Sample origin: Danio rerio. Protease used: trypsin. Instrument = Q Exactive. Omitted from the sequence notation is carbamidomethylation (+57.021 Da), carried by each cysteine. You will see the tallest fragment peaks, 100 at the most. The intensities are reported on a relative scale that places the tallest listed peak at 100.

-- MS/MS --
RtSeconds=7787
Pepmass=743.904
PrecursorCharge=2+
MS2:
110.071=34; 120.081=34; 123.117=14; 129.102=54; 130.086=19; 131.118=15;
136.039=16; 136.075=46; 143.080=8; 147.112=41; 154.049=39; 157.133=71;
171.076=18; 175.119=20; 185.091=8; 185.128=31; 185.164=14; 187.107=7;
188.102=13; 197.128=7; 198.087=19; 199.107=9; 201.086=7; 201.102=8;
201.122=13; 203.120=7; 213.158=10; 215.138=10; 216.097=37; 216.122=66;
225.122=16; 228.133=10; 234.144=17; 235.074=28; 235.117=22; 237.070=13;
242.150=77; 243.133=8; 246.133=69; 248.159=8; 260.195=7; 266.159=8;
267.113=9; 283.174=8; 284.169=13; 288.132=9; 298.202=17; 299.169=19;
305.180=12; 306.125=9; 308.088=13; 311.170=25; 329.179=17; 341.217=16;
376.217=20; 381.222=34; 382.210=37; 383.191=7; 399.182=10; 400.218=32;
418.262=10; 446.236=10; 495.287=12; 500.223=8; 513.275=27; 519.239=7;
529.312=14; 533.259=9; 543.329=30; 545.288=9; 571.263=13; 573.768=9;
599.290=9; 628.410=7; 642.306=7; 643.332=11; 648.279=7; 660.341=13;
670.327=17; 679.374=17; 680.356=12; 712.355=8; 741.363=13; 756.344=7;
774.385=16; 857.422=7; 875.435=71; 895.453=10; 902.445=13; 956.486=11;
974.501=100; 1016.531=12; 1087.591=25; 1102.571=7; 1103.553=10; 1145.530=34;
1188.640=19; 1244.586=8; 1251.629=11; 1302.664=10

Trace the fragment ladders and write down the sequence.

The precursor is at m/z 743.904, its charge is 2+, and its neutral mass is 1485.793 Da.

Reading from the C-terminal end, the y series starts at water plus a proton (19.018):
y1 147.112: +128.094 = K
y2 234.144: +87.032 = S
y3 305.180: +71.036 = A
y4 376.217: +71.037 = A
y5 513.275: +137.058 = H
y6 660.341: +147.066 = F
y7 774.385: +114.044 = N
y8 875.435: +101.050 = T
y9 974.501: +99.066 = V
y10 1087.591: +113.090 = L/I
y11 1188.640: +101.049 = T
y12 1302.664: +114.024 = N
MH+ - last y ion: 184.14 = a mass that would fit A + L/I

b series | from N-terminus | start H+ (1.007):
b2 185.128: +184.121 = a mass that would fit A + L/I
b3 299.169: +114.041 = N
b4 400.218: +101.049 = T

What the steps support is <gap 184.121>NTLVTNFHAASK; they leave the rest open. L stands for leucine or isoleucine, which have the same mass.

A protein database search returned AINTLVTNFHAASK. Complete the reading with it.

184.121 = AI (calculated 184.121)
Whole peptide: calculated 1485.794 Da, measured 1485.793.

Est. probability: 99%
Assignments:
- imm H, 110.071
- imm F, 120.081
- y1-H2O, 129.102
- y1-NH3, 130.086
- y1, 147.112
- a2, 157.133
- b2, 185.128
- y2, 234.144
- b3, 299.169
- y3, 305.180
- int INT-H2O, 311.170
- int INT, 329.179
- y4, 376.217
- b4-H2O, 382.210
- b4-NH3, 383.191
- b4, 400.218
- b5-H2O, 495.287
- int TNFH, 500.223
- y5, 513.275
- y6, 660.341
- y7, 774.385
- y8-H2O, 857.422
- y8, 875.435
- y9-H2O, 956.486
- y9, 974.501
- y10, 1087.591
- y11, 1188.640
- y12, 1302.664